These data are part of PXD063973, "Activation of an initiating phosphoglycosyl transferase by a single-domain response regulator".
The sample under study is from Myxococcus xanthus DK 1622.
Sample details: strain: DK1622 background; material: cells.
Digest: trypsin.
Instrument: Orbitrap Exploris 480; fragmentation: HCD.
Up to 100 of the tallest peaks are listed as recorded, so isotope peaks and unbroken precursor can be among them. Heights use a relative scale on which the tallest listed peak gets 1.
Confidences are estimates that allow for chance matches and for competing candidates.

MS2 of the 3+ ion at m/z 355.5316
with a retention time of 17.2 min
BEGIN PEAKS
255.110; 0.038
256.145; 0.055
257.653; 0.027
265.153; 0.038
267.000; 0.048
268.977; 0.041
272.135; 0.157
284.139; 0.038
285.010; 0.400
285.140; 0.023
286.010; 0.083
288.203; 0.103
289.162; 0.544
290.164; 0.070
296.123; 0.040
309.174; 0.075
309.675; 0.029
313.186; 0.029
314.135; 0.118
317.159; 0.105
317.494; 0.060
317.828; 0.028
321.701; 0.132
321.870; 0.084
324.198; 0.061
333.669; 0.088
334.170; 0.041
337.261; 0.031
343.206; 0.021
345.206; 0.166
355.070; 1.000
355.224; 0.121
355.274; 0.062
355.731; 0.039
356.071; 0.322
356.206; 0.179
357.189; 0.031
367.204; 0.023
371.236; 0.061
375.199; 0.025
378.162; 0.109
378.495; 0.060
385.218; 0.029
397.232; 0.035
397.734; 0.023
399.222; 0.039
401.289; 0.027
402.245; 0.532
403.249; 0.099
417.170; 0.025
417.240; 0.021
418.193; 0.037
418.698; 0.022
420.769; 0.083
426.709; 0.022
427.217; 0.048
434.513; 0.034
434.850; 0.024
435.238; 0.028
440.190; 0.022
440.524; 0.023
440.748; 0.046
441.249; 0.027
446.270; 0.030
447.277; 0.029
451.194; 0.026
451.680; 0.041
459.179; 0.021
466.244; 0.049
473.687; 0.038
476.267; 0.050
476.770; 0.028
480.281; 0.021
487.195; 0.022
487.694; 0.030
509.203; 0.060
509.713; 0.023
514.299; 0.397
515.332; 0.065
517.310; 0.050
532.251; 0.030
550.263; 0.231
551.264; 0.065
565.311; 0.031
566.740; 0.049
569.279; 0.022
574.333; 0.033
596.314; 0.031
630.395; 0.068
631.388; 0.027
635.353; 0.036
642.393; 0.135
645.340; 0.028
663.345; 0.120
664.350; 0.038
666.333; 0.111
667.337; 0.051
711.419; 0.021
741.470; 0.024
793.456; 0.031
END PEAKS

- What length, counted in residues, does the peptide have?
  It has 9 residues.

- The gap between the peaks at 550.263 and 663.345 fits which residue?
  Gap: 113.082 | Match: leucine or isoleucine (L/I) | Residue mass: 113.084

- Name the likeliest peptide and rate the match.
  VHPTDLLNR
Est. probability: 85%

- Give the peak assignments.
  y2	289.162
y3	402.245
y4	515.332
b4	435.238
b5	550.263
b6	663.345
y2-17	272.135
y3-17	385.218
b5-18	532.251
b6-18	645.340
a6	635.353
int. PTD-18	296.123
int. PTD	314.135
int. PTDL	427.217
int. HPTD	451.194
y2+i	290.164
y3+i	403.249
b5+i	551.264
b6+i	664.350

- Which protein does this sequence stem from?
  ATPase AAA-type core domain-containing protein (MXAN_2986, Q1D828), residues 300 to 308.

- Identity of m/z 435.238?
  Identity of m/z 435.238: b4 - the first 4 residues (VHPT), charge 1+.